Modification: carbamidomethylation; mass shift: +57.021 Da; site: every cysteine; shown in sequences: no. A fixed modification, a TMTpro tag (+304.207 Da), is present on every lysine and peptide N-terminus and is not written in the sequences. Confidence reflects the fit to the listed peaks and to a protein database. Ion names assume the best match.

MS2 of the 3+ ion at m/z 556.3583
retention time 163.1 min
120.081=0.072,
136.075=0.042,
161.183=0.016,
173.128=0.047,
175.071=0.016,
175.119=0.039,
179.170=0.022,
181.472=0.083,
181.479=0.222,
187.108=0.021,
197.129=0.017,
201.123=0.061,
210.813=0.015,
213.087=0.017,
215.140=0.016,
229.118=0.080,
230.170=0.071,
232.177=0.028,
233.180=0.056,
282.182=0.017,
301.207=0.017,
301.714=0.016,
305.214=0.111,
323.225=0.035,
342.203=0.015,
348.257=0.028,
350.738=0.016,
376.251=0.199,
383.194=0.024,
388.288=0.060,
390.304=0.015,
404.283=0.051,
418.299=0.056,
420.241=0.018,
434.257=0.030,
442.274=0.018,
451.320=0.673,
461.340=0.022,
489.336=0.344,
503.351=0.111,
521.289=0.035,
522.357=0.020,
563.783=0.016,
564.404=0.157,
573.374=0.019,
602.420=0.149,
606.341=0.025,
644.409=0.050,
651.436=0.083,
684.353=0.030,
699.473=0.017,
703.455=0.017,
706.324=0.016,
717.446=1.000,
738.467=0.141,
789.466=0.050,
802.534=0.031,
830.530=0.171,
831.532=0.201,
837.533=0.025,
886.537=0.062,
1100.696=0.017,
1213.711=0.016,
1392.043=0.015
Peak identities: 451.320 [y1 +K] | 564.404 [y2 +L] | 651.436 [y3 +S] | 738.467 [y4 +S] | 837.533 [y5 +V] | 376.251 [b1 +A] | 489.336 [b2 +L] | 602.420 [b3 +I] | 717.446 [b4 +D] | 830.530 [b5 +I] | 348.257 [a1] | 461.340 [a2] | 802.534 [a5] | 173.128 [internal SL-28] | 175.071 [internal SS] | 187.108 [internal VS] | 201.123 [internal SL] | 229.118 [internal ID] | 342.203 [internal LID] | 305.214 [intact tag]
Proposed sequence: ALIDIVSSLK
Probability: 99%
Modified residues: only the fixed ones
Chemical formula: C64[13C]14H137N13[15N]4O21
Calculated monoisotopic mass: 1666.0526 Da
Precursor error: +0.3 ppm
Intensity explained: 65%
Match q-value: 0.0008
Species: Mus musculus
Measured neutral mass: 1666.053 Da
Residues the ladder does not order: none

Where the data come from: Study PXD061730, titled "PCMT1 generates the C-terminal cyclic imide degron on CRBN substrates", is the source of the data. The study covers Homo sapiens and Mus musculus. The sample: run type: fraction series; material: hippocampus; tmt channels: wild type and Crbn knockout mice (4 each); fraction: 14. The peptides result from digestion with trypsin. Run on Orbitrap Eclipse, fragmented with HCD.